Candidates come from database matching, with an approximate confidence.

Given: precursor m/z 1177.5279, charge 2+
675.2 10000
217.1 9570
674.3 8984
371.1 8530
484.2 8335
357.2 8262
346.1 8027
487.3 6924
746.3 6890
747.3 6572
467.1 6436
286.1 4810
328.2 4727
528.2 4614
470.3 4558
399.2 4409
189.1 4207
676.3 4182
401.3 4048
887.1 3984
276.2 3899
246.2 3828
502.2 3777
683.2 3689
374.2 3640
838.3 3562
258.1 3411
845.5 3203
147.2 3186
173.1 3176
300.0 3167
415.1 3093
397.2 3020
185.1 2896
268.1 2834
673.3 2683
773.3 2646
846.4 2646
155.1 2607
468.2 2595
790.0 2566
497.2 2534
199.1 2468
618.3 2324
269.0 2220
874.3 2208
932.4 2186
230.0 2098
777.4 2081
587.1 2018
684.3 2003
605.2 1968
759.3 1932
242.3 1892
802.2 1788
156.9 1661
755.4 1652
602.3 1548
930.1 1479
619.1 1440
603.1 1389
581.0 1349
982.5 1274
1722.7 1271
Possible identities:
1. SEESSIC(+57.02)DPSSENSVAGMLQVK - 99%
Molecular formula: C94H156N26O40S2; Monoisotopic mass: 2353.0414 Da; Mass error: -0.0 ppm; Explained intensity: 37%; Backbone bonds with an ion: 10 of 21; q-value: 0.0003; Neutral mass: 2353.041 Da; Order not fixed by the main ion series: S1-E2, S4-N13, A16-G17
Peak labels: {"147.2": "y1", "189.1": "a2", "199.1": "b2-H2O", "217.1": "b2", "246.2": "y2", "346.1": "b3", "357.2": "y3-NH3", "374.2": "y3", "415.1": "b4-H2O", "470.3": "y4-NH3", "487.3": "y4", "502.2": "b5-H2O", "605.2": "a6", "618.3": "y5", "675.2": "y6 or y13^2+", "746.3": "y7", "845.5": "y8", "932.4": "y9"}

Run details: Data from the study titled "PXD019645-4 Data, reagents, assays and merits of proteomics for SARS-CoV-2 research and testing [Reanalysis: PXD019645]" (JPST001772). Digestion enzyme: trypsin. Mass spectrometer used: Orbitrap Fusion Lumos. Fragment masses are of low resolution, good to about 0.5 m/z.